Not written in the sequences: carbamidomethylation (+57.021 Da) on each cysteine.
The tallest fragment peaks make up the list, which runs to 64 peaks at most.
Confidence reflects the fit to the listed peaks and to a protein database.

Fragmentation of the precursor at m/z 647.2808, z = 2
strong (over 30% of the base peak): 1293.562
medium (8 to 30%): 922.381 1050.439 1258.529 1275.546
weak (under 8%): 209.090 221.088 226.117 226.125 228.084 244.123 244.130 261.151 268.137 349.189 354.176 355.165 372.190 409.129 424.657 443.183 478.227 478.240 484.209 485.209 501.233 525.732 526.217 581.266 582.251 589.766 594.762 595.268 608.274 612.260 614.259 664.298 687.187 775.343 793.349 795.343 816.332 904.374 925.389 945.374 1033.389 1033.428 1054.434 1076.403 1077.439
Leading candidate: DKQEEGEEMAK - 99%
Modified residues: none
Chemical formula: C51H84N14O23S
Error: -6.5 ppm
Explained intensity: 76%
Bonds covered: 8 of 10
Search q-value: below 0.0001
Source protein: Acyl-CoA dehydrogenase (CCNA_01368, A0A0H3C7R5)
Position in protein: 30-40
Protein's organism: Caulobacter vibrioides
Neutral mass: 1292.547 Da
Fragment ions: 226.117 (b2-H2O), 244.130 (b2), 349.189 (y3), 354.176 (b3-H2O), 355.165 (b3-NH3), 372.190 (b3), 478.227 (y4), 484.209 (b4-NH3), 501.233 (b4), 525.732 (y9++), 581.266 (y10-NH3++), 589.766 (y10++), 612.260 (b5-H2O), 664.298 (y6), 775.343 (y7-H2O), 793.349 (y7), 816.332 (b7), 904.374 (y8-H2O), 922.381 (y8), 945.374 (b8), 1033.428 (y9-NH3), 1050.439 (y9), 1076.403 (b9), 1293.562 (parent)

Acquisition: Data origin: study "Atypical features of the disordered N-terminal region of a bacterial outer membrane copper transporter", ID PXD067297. The sample was obtained from Caulobacter vibrioides NA1000. Conditions of this sample: strain: NA1000; medium: PYE. Protein digestion was performed with trypsin. Analysis was carried out on timsTOF Pro.